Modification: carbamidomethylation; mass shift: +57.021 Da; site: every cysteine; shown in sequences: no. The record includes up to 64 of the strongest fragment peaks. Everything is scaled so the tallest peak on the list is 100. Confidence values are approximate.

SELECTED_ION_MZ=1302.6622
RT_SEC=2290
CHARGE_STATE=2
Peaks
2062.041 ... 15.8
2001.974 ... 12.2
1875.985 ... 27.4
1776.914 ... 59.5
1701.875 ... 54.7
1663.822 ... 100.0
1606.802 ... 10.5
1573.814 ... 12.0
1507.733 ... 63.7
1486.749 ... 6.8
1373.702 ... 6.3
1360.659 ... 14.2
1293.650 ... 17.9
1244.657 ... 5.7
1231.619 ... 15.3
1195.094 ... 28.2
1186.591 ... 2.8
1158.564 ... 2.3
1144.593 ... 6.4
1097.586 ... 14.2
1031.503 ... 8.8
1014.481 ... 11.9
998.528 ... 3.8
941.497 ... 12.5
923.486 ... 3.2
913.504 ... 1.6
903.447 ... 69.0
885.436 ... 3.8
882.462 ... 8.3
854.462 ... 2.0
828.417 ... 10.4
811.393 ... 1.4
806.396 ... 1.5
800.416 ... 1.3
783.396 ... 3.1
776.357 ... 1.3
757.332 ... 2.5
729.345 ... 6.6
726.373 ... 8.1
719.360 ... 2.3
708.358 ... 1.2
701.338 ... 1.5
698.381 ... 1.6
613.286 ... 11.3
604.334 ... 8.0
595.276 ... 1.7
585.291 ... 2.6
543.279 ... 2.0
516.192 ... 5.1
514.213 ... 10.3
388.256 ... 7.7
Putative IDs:
* SKPETGEVIGVFESLQPSDTDLGAK, 0.99
Modified residues: none; Elemental formula: C113H182N28O42; Bonds covered: 16 of 24; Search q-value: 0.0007; Observed mass: 2603.310 Da
Peaks accounted for: 388.256 is y4 | 604.334 is y6 +TD | 719.360 is y7 +D | 806.396 is y8 +S | 903.447 is y9 +P | 1031.503 is y10 +Q | 1144.593 is y11 +L | 1231.619 is y12 +S | 1360.659 is y13 +E | 1507.733 is y14 +F | 1606.802 is y15 +V | 1663.822 is y16 +G | 1776.914 is y17 +I | 1875.985 is y18 +V | 2062.041 is y20 +GE | 1195.094 is y23++ +PET | 543.279 is b5 | 729.345 is b7 +GE | 828.417 is b8 +V | 941.497 is b9 +I | 998.528 is b10 +G | 1097.586 is b11 +V | 1244.657 is b12 +F | 1373.702 is b13 +E | 1573.814 is b15 +SL | 1701.875 is b16 +Q | 885.436 is y9-H2O | 1014.481 is y10-NH3 | 1186.591 is y23-NH3++ | 811.393 is b8-NH3 | 923.486 is b9-H2O | 800.416 is a8 | 913.504 is a9 | 1293.650 is precursor-H2O++ | 514.213 is int(PETGE) | 516.192 is int(PSDTD) | 613.286 is int(PETGEV)

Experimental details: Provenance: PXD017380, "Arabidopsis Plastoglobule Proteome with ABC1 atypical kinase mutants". The sample under study is from Arabidopsis thaliana. Conditions of this sample: strain: Col-0; time: 2.5 weeks growth; medium: soil, 16 hour photoperiod. Peptides were generated by digestion with trypsin. The experiment used Q Exactive as its mass spectrometer.